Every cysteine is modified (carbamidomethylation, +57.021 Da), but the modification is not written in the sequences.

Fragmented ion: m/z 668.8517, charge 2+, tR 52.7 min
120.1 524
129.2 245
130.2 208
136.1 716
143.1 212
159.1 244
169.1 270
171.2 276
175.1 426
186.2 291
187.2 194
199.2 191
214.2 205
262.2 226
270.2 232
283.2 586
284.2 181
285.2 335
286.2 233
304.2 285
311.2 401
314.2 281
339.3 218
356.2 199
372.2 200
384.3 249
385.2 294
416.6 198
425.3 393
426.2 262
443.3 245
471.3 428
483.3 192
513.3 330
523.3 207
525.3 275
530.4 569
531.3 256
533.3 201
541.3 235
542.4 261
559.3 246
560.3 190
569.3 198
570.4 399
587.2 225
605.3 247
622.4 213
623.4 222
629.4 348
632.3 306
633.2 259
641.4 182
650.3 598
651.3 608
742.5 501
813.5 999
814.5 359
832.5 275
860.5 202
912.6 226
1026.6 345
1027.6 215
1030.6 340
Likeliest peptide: YFNVALVPEER, probability 99%
Molecular formula: C62H93N15O18
Calculated mass: 1335.6823 Da
Precursor error: +4.9 ppm
Matched intensity: 33%
Cleavages seen: 8 of 10
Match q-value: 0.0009
Taxon: Trypanosoma brucei
Order not fixed by the main ion series: Y1-F2, P8-E9
Peak labels: F immonium 120.1; y1 175.1; a2 283.2; y2 304.2; b2 311.2; b3 425.3; y4 530.4; y4 isotope 531.3; y5 629.4; y6 742.5; y7 813.5; y7 isotope 814.5; y8 912.6; y9 1026.6; y9 isotope 1027.6

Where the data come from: The origin of the sample is Trypanosoma brucei. Sample details: strain: procyclic form 29-13; material: mitochondrial extract; extract: streptavidin pulldown of biotinylated proteins; genotype: RESC8-TurboID, RESC14 RNAi. The protease used was trypsin. The mass spectrometer used was Orbitrap Fusion Lumos, with HCD as the fragmentation method. MS2 resolution: low (0.5 m/z tolerance).